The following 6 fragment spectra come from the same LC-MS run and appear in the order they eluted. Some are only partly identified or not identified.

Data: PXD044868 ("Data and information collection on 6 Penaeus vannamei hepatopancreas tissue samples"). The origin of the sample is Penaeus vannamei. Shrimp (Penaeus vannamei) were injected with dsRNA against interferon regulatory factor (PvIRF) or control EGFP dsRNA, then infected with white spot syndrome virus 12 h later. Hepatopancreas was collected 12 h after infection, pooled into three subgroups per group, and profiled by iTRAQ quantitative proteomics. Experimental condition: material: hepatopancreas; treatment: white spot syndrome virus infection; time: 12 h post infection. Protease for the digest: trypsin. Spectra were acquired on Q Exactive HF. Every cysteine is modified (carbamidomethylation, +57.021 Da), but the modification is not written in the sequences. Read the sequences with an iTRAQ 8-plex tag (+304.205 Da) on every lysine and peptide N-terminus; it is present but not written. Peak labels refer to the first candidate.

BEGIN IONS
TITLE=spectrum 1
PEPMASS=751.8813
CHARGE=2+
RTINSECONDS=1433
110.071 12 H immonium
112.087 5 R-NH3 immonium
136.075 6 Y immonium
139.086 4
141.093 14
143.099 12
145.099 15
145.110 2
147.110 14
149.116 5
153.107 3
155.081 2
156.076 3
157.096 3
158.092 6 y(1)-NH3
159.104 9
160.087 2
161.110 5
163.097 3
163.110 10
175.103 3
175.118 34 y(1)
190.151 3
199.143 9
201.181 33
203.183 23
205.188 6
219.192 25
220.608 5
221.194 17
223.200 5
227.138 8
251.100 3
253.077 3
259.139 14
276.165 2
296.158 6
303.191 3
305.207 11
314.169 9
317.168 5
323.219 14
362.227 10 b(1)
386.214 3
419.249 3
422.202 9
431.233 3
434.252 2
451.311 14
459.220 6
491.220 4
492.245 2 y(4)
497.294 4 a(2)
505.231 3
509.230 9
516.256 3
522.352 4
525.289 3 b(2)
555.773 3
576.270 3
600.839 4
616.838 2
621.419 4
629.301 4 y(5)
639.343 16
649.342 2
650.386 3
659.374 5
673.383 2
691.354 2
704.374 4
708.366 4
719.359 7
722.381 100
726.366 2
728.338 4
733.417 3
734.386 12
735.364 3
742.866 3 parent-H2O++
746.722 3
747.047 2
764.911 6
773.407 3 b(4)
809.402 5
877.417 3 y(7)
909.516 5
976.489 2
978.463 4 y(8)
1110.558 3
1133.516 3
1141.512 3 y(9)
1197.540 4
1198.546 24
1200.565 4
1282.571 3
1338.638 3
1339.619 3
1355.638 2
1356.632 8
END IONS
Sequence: GYTFTHTSER
Confidence: 80%
Other contenders: none of these, 20%

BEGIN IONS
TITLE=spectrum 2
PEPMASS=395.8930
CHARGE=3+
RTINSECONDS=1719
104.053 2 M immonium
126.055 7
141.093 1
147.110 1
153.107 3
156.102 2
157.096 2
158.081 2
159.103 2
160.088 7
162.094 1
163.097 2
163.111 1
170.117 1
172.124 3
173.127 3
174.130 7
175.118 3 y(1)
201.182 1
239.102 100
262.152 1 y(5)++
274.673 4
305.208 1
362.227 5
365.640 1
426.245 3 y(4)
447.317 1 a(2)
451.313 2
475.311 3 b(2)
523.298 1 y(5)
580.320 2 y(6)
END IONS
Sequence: GIMGPPGPR
Confidence: 85%
Other contenders: none of these, 15%

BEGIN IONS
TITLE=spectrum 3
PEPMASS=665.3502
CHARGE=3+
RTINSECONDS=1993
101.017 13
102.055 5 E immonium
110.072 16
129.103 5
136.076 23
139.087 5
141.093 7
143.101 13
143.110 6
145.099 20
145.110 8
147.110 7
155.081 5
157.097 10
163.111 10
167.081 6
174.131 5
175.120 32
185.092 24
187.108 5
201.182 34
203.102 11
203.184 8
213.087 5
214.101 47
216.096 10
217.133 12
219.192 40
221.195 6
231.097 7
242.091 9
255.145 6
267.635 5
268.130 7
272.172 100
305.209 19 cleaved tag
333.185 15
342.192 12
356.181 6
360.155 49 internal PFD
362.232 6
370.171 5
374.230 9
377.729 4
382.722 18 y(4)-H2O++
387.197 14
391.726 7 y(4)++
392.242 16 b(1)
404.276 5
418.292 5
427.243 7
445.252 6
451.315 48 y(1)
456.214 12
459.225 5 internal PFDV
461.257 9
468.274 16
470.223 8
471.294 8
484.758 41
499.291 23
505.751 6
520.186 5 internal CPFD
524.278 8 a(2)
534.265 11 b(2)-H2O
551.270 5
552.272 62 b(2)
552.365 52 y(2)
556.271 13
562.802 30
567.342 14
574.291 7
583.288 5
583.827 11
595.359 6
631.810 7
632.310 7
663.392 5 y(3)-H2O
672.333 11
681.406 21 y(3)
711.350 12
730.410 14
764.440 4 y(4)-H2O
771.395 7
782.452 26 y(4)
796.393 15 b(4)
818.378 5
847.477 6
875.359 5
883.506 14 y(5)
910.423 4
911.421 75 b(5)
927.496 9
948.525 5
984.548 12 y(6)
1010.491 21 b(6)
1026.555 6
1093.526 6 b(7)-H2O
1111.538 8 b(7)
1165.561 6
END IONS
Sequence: SCPFDVTTTETK
Confidence: 99%

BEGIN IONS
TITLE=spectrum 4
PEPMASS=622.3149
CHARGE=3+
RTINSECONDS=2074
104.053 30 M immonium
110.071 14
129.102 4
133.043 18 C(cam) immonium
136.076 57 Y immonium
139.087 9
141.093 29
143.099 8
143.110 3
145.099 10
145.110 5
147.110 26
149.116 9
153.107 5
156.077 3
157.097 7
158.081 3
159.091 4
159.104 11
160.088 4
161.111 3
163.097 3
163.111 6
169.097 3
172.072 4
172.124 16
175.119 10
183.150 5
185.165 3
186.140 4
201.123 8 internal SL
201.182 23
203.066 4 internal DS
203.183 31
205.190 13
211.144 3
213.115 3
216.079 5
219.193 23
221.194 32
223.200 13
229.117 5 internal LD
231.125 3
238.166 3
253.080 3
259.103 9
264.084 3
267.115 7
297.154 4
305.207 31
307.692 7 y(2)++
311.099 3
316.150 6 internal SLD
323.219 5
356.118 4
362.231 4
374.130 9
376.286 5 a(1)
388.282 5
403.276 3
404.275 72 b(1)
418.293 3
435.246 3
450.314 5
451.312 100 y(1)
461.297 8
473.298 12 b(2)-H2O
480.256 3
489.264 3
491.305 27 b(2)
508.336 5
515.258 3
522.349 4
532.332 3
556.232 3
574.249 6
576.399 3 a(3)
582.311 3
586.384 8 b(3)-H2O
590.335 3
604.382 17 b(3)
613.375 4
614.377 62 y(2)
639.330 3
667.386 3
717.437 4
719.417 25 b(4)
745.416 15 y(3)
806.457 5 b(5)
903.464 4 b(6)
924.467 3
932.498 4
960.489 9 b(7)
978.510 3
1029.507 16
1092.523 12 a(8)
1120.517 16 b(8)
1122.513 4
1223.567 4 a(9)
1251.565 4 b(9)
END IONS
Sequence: VSLDSN(-17.03)GCMYK
Confidence: 75%
Other contenders: none of these, 25%

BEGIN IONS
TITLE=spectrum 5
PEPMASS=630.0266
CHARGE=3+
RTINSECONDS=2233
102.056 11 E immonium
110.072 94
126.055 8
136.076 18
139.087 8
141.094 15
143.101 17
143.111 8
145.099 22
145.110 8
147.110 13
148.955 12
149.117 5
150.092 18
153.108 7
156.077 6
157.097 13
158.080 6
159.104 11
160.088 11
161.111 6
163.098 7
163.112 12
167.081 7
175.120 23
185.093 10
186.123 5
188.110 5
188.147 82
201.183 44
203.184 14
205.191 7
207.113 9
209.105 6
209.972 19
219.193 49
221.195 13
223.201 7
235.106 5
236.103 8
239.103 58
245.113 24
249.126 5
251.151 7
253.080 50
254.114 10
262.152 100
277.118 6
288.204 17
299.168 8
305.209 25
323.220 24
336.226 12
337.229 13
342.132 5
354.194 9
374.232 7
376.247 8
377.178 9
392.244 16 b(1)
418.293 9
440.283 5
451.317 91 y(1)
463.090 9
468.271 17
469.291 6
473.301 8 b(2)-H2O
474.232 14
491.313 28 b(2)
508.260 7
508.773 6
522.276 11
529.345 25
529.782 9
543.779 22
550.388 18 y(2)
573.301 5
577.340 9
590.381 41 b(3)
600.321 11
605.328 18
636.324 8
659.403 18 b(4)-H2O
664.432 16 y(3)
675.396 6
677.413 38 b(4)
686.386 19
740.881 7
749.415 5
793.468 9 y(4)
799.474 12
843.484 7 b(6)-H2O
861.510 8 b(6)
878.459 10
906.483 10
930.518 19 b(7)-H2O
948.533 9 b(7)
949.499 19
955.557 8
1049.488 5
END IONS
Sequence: SVVSPSSFENVK
Confidence: 99%

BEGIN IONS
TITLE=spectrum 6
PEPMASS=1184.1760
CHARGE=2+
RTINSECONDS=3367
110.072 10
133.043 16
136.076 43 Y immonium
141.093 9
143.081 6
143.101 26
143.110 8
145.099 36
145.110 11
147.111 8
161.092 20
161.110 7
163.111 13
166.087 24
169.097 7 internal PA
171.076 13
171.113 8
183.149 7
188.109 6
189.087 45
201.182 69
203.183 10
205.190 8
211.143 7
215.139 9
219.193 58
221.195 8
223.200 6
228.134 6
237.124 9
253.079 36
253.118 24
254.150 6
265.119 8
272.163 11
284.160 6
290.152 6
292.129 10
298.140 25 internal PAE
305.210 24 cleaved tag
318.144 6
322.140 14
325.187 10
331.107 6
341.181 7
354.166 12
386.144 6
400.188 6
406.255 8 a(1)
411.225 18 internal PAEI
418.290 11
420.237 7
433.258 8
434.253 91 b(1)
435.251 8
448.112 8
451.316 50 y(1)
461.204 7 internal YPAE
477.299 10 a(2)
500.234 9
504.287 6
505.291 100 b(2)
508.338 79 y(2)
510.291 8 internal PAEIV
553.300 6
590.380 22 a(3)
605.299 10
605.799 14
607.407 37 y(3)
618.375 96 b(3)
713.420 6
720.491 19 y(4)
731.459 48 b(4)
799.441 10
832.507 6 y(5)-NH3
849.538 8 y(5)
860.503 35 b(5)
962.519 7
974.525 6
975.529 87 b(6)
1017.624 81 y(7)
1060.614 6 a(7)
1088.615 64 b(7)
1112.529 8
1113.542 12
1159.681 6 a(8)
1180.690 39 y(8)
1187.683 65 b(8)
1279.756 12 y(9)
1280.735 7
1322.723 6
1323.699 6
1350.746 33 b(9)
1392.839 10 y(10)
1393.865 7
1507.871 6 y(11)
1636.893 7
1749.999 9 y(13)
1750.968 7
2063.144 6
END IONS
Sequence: EAILEDLVYPAEIVGK
Confidence: 99%